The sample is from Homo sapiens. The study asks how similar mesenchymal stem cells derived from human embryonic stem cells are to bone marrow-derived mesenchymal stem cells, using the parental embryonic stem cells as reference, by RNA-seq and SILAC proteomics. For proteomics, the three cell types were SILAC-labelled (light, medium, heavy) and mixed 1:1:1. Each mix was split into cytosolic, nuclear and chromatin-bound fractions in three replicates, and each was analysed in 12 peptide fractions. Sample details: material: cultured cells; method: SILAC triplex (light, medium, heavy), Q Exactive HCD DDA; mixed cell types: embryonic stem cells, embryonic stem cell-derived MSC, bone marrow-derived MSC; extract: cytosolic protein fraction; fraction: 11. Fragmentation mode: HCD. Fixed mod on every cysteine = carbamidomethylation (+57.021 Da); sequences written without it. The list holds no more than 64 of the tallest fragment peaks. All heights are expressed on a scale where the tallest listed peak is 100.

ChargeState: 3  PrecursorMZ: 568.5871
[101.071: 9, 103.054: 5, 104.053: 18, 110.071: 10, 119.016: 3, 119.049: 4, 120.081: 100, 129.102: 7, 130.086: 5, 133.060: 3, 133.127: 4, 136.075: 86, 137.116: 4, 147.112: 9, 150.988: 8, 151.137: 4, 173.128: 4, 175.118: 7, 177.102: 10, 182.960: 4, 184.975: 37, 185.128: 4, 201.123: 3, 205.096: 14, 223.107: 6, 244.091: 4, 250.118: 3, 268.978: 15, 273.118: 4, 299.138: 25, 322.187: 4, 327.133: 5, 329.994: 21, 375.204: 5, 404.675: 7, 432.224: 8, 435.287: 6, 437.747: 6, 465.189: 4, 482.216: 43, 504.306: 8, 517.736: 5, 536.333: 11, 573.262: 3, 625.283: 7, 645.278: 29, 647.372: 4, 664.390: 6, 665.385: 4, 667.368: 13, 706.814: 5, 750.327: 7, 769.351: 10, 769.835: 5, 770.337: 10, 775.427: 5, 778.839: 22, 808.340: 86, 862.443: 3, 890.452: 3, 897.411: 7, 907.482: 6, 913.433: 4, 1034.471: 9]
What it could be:
1. FGSYSQHQSSYGPMK (prob. 99%)
Modifications: none | Formula: C75H106N20O24S | Theoretical neutral mass: 1702.7410 Da | Precursor error: -0.9 ppm | Protein match: Heterogeneous nuclear ribonucleoprotein A0 (HNRNPA0, Q13151) | Protein positions: 255-269 | Organism: Homo sapiens | Neutral mass: 1702.739 Da
Assigned peaks:
- imm. F, 120.081
- imm. Y, 136.075
- y14(2+), 778.839
- imm. M, 104.053
- b2, 205.096
- a2, 177.102
- y7, 769.351
- imm. H, 110.071
- imm. Q, 101.071
- y1, 147.112
- y9, 1034.471
- y4, 432.224
- y11(2+), 625.283
- y13(2+), 750.327
- y1-H2O, 129.102
- y8, 897.411
- y14-H2O(2+), 769.835
- y12(2+), 706.814
- y3, 375.204
- y1-NH3, 130.086
- y9(2+), 517.736